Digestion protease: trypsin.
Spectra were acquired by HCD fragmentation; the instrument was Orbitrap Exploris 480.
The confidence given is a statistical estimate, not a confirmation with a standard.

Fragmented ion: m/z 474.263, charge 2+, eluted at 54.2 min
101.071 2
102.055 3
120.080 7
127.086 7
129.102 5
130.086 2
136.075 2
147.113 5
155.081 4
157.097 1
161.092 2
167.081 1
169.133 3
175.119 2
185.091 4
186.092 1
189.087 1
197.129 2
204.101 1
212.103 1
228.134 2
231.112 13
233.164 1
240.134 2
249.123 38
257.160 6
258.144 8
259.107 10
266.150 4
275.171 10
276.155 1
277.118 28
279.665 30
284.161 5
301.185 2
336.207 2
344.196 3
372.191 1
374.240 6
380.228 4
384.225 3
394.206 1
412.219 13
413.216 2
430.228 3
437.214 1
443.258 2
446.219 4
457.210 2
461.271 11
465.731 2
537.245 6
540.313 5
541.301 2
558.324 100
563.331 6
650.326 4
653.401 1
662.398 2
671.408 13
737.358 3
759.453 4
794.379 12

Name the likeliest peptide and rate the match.
EFIPSVQK - 99%

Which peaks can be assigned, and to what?
101.071 -> immonium Q | 102.055 -> a1 | 120.080 -> immonium F | 129.102 -> y1-H2O | 130.086 -> y1-NH3 | 147.113 -> y1 | 157.097 -> int. PS-CO | 167.081 -> int. PS-H2O | 185.091 -> int. PS | 228.134 -> int. VQ | 249.123 -> a2 | 257.160 -> y2-H2O | 258.144 -> y2-NH3 | 259.107 -> b2-H2O | 266.150 -> int. PSV-H2O | 275.171 -> y2 | 277.118 -> b2 | 279.665 -> y5 2+ | 284.161 -> int. PSV | 336.207 -> y6 2+ | 372.191 -> b3-H2O | 374.240 -> y3 | 412.219 -> int. PSVQ | 443.258 -> y4-H2O | 461.271 -> y4 | 540.313 -> y5-H2O | 541.301 -> y5-NH3 | 558.324 -> y5 | 653.401 -> y6-H2O | 671.408 -> y6